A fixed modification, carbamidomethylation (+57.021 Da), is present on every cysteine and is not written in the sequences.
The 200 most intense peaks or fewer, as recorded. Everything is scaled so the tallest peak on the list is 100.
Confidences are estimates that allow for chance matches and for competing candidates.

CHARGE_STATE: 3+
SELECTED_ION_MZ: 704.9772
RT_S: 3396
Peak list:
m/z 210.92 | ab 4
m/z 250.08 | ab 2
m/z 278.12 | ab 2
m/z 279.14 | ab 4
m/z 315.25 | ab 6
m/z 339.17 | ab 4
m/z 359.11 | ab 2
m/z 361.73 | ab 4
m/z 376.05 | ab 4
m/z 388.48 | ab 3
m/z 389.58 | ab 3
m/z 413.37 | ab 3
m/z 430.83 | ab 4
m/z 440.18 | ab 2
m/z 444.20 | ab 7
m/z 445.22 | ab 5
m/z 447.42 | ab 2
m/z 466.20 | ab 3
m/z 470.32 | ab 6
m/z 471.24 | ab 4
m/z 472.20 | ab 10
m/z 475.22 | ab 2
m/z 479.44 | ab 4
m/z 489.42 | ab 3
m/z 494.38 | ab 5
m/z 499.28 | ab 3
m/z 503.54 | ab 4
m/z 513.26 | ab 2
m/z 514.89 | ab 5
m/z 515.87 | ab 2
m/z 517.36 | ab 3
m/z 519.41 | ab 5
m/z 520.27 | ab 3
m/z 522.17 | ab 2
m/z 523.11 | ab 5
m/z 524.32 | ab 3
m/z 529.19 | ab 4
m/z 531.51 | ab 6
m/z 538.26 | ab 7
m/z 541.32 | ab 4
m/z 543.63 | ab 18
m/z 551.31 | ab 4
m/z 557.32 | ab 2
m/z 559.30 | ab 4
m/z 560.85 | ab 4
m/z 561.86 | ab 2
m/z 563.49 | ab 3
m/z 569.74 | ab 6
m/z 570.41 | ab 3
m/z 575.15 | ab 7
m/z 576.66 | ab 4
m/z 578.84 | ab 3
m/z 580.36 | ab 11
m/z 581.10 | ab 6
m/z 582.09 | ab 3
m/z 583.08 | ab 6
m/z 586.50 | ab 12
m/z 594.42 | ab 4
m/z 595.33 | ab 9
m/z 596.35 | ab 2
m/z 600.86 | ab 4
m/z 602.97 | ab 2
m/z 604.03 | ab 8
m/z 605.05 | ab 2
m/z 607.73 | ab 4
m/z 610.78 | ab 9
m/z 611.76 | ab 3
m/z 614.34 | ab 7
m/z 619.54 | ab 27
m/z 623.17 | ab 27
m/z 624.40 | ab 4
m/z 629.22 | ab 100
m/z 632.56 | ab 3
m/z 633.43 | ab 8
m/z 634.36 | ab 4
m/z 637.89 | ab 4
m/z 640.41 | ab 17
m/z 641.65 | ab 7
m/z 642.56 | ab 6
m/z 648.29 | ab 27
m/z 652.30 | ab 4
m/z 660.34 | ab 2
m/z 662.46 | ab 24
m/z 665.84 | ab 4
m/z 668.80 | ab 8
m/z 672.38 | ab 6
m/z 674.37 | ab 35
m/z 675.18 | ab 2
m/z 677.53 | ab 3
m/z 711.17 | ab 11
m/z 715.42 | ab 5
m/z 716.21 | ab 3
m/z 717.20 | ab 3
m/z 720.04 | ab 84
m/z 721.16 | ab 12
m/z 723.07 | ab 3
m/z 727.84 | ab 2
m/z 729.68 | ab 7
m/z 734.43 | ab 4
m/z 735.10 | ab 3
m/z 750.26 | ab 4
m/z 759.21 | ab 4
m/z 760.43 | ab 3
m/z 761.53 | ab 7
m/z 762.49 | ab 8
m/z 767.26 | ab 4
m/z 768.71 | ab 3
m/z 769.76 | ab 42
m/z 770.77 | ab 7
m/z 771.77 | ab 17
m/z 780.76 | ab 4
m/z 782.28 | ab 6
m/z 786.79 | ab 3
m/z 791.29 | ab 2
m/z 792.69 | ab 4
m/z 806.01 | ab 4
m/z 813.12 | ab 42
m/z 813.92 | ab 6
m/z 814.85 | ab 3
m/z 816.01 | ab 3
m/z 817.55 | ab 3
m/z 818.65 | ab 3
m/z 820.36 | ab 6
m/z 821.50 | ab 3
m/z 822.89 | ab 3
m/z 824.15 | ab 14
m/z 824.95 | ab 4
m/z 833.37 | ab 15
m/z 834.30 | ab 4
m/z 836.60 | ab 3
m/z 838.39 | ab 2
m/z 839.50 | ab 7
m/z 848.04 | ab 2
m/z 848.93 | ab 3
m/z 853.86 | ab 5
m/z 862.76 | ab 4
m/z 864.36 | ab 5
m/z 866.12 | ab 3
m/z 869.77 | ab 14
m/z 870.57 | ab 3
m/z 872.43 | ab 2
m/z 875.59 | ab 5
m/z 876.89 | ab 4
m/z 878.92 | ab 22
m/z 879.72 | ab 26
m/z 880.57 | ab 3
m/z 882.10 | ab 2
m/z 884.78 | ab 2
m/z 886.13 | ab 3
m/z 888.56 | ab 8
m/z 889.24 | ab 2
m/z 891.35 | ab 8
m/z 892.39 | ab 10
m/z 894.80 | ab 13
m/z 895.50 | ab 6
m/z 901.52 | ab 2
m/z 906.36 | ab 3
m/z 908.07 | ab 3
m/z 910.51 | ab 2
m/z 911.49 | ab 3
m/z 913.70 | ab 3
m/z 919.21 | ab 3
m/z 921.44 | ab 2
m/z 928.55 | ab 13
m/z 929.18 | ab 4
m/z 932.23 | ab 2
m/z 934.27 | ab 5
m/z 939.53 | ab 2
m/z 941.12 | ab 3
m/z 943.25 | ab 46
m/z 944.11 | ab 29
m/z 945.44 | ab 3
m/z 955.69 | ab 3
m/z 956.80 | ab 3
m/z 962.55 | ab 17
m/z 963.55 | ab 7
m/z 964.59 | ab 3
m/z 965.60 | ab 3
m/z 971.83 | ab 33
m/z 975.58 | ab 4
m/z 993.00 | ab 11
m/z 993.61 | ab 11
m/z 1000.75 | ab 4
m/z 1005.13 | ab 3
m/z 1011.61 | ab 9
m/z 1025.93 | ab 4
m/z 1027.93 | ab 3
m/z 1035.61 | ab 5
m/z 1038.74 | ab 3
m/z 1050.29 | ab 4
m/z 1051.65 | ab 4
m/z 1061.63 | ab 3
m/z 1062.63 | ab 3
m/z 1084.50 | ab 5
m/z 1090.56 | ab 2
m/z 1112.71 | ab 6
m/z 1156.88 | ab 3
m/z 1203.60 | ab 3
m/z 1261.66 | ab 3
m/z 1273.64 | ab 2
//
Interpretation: GNGPYSVGCTDLMFDHTNK
Confidence: confident
Alternative assignments: -
Mods: only the fixed ones
Chemical formula: C89H133N25O31S2
Theoretical neutral mass: 2111.9041 Da
Intensity explained: 31%
Bonds covered: 9 of 18
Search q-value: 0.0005
Protein match: Platelet-activating factor acetylhydrolase (PLA2G7, Q13093)
Position in protein: 59-77
Neutral mass: 2111.910 Da
Stretches of unproven order: G1-N2, G8-T10, D11-F14, H16-K19
Ion assignments: b5-NH3 at 472.20, y4 at 499.28, y5 at 614.34, y16 3+ at 629.22, y17 3+ at 648.29, y12 2+ at 720.04, y13 2+ at 769.76, y14 2+ at 813.12, y7 or b9 at 892.39, y15 2+ at 894.80, y16 2+ at 943.25, y17-H2O 2+ at 962.55, y17 2+ at 971.83, b10 at 993.61

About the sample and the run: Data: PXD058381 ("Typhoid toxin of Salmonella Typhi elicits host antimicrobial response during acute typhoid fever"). Taxon: Homo sapiens. Enzyme used for proteolysis: trypsin. Instrument: LTQ Orbitrap Elite; fragmentation: CID. Fragment masses are of low resolution, good to about 0.5 m/z.